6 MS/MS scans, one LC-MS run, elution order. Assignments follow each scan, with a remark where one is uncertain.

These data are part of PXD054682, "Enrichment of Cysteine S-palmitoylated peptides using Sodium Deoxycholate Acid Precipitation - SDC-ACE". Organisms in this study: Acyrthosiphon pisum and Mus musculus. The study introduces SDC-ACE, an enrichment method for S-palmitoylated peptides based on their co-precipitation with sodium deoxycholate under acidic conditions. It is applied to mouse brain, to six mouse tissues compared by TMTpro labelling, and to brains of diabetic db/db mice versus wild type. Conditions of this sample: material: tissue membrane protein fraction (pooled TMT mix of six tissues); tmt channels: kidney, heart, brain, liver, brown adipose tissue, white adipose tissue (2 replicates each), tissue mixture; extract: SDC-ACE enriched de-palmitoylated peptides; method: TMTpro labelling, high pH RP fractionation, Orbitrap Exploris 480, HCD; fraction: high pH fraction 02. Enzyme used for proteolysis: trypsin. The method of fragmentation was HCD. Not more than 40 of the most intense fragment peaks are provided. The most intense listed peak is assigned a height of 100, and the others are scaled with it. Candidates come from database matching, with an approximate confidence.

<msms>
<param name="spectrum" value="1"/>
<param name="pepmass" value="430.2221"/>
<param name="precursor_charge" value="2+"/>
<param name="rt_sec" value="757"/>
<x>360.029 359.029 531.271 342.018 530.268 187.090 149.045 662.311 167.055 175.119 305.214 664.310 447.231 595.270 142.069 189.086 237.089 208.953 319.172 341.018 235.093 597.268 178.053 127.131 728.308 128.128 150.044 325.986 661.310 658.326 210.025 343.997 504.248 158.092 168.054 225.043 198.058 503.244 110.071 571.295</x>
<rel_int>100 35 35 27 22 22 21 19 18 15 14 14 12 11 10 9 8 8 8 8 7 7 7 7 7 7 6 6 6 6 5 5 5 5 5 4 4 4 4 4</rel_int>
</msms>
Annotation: 175.12 y1 +R | 158.09 y1-NH3
Interpretation: RDVEQGR (confidence 30%) or RVGEEGGR (confidence 15%)
More than one sequence is compatible with the scan.
Observed mass: 858.430 Da

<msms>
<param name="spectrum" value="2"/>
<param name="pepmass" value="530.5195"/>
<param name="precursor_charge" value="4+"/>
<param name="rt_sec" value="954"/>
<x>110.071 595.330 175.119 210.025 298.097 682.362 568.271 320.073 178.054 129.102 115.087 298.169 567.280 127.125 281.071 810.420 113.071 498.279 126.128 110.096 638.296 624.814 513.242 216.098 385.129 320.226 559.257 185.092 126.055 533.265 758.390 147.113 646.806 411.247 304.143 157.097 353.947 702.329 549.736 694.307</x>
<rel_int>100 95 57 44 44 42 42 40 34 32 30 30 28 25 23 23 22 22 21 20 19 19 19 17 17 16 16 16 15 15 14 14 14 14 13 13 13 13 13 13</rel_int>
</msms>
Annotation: 175.12 y1 +R | 411.25 y3 +HV | 498.28 y4 +S | 595.33 y5 +P | 298.17 y5 2+ | 682.36 y6 +S | 810.42 y7 +Q | 216.10 b2 +QS | 568.27 b12-H2O 2+ | 646.81 b13-NH3 2+ | 157.10 internal SP-CO | 185.09 internal SP | 110.07 H immonium
Interpretation: QSLGHGRQ[+0.9840]GSGSRQSPSHVR (confidence 35%) or QSLGHGRQGSGSRQ[+0.9840]SPSHVR (confidence 35%) or QSLGHGRQGSGSRQSPSHVR picked at isotope +1 (confidence 10%) or Q[+0.9840]SLGHGRQGSGSRQSPSHVR (confidence 10%)
A deamidated peptide is hard to tell from a heavier isotope of the unmodified one.
Species: Homo sapiens
Observed mass: 2118.049 Da

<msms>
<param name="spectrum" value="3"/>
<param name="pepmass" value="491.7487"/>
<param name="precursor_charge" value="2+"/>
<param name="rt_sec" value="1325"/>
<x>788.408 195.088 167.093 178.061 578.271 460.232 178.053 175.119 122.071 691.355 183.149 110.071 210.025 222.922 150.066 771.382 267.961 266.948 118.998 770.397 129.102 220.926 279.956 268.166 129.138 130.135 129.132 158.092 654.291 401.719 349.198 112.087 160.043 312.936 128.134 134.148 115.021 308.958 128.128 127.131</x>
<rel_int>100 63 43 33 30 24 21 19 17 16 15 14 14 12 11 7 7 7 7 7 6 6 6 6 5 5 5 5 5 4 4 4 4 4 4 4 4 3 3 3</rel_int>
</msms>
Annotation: 175.12 y1 +R | 578.27 y6 | 691.36 y7 +I | 788.41 y8 +P | 195.09 b2 +GH | 158.09 y1-NH3 | 770.40 y8-H2O | 771.38 y8-NH3 | 167.09 a2 | 268.17 internal PIG | 110.07 H immonium | 112.09 R-NH3 immonium
Interpretation: GHPIGMSGAR (confidence 90%)
Mods: none
Molecular formula: C40H67N15O12S
Monoisotopic mass: 981.4814 Da
Bond coverage: 4 of 9
Observed mass: 981.483 Da
Residues whose order the peaks leave open: G1-H2, G5-A9

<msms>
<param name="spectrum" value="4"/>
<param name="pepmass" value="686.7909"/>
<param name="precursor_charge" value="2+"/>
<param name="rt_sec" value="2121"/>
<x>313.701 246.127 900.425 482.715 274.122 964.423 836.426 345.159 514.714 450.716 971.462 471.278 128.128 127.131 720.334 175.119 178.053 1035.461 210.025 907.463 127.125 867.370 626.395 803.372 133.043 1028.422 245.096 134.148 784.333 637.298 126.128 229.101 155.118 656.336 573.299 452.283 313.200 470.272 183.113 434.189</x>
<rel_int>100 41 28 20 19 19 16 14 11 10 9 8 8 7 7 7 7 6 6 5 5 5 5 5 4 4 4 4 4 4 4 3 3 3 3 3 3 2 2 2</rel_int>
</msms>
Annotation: 175.12 y1 +R | 637.30 y5 | 1028.42 y8 +PM[+31.9898]M | 514.71 y8 2+ | 274.12 b2 +C[+57.0215]L | 345.16 b3 +A | 573.30 y5-CH4SO | 867.37 y7-CH4SO | 964.42 y8-CH4SO | 482.72 y8-CH4SO 2+ | 1035.46 y9-CH4SO | 133.04 a1 | 246.13 a2
Interpretation: C[+57.0215]LAPM[+31.9898]MSEVM[+15.9949]R (confidence 25%) or C[+57.0215]LAPMM[+31.9898]SEVM[+15.9949]R (confidence 15%)
Too few site-determining ions to place the modification firmly.
Observed mass: 1371.567 Da

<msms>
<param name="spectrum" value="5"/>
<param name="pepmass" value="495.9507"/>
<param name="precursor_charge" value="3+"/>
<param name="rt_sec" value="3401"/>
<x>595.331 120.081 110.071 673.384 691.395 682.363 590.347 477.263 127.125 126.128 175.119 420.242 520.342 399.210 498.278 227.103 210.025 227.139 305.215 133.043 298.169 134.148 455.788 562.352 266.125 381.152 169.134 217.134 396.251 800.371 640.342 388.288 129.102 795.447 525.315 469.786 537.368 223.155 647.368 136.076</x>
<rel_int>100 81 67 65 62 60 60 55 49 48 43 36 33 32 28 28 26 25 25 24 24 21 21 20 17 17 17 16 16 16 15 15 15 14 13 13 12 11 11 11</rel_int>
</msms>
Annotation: 175.12 y1 +R | 399.21 y3 +SH | 498.28 y4 +V | 595.33 y5 +P | 298.17 y5 2+ | 682.36 y6 +S | 795.45 y7 +L | 110.07 H immonium | 120.08 F immonium
Interpretation: FRNGLTLSPVSHR picked at isotope +2 (confidence 80%) or FRN[+0.9840]GLTLSPVSHR picked at isotope +1 (confidence 10%)
A deamidated peptide is hard to tell from a heavier isotope of the unmodified one.
Species: Mus musculus
Observed mass: 1484.830 Da (M+2 peak)

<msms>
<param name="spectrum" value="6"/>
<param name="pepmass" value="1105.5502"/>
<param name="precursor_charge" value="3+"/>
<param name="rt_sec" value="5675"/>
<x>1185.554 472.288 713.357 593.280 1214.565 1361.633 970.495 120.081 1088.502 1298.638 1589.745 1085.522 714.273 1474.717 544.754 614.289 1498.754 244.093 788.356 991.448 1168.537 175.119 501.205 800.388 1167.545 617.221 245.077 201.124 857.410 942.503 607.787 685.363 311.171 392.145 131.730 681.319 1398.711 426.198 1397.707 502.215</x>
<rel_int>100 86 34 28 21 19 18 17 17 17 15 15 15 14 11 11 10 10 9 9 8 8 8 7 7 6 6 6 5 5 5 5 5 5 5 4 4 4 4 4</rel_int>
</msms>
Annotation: 175.12 y1 +R | 472.29 y4 +PSI | 991.45 y8 | 1088.50 y9 +P | 544.75 y9 2+ | 1185.55 y10 +P | 593.28 y10 2+ | 1298.64 y11 +L | 1397.71 y12 +V | 1498.75 y13 +T | 501.21 b4 | 614.29 b5 +L | 713.36 b6 +V | 800.39 b7 +S | 857.41 b8 +G | 970.50 b9 +I | 1085.52 b10 +D | 1214.57 b11 +E | 607.79 b11 2+ | 1361.63 b12 +F | 681.32 b12 2+ | 1474.72 b13 +L | 1589.75 b14 +D | 788.36 y6-NH3 | 1167.55 y10-H2O | 1168.54 y10-NH3 | 1398.71 y25-H2O 2+ | 685.36 a6 | 942.50 a9 | 201.12 internal VT | 244.09 internal DQ | 245.08 internal DE | 392.15 internal DEF | 617.22 internal PGEW[+31.9898]D | 714.27 internal PPGEW[+31.9898]D | 120.08 F immonium
Interpretation: DRNDLVSGIDEFLDQVTVLPPGEW[+31.9898]DPSIR (confidence 85%)
Mods: dioxidation on W24
Molecular formula: C145H224N38O51
Monoisotopic mass: 3313.6103 Da
Bond coverage: 19 of 28
Species: Mus musculus
Observed mass: 3313.629 Da
Residues whose order the peaks leave open: D1-D4, Q15-V16, G22-D25, P26-I28